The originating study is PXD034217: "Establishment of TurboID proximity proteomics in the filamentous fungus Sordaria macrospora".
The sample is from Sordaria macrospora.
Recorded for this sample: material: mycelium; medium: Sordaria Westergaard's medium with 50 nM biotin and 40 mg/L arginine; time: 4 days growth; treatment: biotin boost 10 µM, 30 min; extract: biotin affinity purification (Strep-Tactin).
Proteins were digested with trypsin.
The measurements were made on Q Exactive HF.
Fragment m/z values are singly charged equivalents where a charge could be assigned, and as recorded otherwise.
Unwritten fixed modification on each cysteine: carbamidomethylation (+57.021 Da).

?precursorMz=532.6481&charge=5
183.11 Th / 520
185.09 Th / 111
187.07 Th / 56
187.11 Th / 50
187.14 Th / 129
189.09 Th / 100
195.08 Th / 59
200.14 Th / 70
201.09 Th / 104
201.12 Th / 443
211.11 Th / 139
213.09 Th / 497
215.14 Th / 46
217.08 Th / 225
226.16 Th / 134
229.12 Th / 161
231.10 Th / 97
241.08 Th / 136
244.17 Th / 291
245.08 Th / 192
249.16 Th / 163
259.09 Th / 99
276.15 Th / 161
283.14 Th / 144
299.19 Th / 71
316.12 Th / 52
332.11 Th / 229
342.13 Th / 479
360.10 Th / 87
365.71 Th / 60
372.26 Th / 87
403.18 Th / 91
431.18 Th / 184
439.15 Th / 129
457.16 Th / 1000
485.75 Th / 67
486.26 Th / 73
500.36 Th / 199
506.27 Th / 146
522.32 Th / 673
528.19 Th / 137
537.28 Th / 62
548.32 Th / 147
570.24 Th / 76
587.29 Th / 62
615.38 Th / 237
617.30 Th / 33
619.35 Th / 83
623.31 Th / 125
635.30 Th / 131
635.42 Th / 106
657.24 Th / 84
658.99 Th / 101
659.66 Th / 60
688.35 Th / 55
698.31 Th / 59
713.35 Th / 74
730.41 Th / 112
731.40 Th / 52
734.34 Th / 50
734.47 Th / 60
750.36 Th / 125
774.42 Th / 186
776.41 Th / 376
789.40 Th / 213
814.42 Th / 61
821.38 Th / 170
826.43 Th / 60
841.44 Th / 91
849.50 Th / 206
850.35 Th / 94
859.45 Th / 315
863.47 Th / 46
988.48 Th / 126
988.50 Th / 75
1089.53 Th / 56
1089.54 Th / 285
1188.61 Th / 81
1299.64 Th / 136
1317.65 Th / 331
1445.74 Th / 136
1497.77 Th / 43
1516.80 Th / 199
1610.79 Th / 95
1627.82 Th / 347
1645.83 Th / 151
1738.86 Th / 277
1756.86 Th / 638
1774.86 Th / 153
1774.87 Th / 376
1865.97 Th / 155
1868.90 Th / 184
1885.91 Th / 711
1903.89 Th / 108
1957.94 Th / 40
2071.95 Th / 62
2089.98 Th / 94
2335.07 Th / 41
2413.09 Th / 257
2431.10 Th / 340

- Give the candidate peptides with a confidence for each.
  EVPDEDAEEEAKEVTEEDDKKPK 0.99

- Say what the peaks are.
    185.09 internal PD-CO
  187.07 internal DA
  200.14 internal AK
  201.09 internal AE
  201.12 a2+
  211.11 b2-H2O+
  213.09 internal PD
  217.08 internal DE-CO
  226.16 y2-H2O+
  229.12 b2+
  231.10 internal TE
  241.08 internal EE-H2O
  244.17 y2+
  245.08 internal DE
  259.09 internal EE
  299.19 y5-H2O++
  316.12 internal EDA
  342.13 internal PDE
  360.10 internal DED
  365.71 y6++
  372.26 y3+
  457.16 internal PDED
  485.75 y8-H2O++
  500.36 y4+
  506.27 y13+++
  528.19 internal PDEDA
  570.24 b5+
  615.38 y5+
  657.24 internal PDEDAE
  658.99 y17+++
  730.41 y6+
  814.42 y14-H2O++
  841.44 y7-H2O+
  859.45 y7+
  988.50 y8+
  1089.54 y9+
  1188.61 y10+
  1299.64 y11-H2O+
  1317.65 y11+
  1445.74 y12+
  1516.80 y13+
  1627.82 y14-H2O+
  1645.83 y14+
  1756.86 y15-H2O+
  1774.87 y15+
  1885.91 y16-H2O+
  1903.89 y16+
  1957.94 y17-NH3+
  2071.95 y18-H2O+
  2089.98 y18+
  2413.09 y21-H2O+
  2431.10 y21+

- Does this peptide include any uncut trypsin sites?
  missed=2; after K12 and K20.